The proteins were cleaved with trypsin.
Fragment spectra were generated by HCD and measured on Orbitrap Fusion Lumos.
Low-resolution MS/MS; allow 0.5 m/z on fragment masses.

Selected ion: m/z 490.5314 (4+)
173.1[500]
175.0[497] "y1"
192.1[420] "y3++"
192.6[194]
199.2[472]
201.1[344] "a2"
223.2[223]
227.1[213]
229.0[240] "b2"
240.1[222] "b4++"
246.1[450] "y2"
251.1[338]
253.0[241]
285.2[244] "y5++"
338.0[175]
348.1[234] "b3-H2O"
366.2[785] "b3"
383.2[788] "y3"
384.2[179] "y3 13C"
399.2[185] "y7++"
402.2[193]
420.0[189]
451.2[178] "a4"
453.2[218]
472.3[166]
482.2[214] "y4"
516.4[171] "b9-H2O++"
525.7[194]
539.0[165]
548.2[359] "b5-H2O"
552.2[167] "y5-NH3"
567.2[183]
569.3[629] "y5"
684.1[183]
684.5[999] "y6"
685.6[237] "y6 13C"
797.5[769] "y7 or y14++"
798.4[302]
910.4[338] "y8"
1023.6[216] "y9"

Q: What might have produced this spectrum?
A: IDHLSIEKLLIDSVHAR (0.99)

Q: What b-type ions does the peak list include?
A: b2, b3 and b4.

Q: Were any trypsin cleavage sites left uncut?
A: 1; cleavage was missed after K8.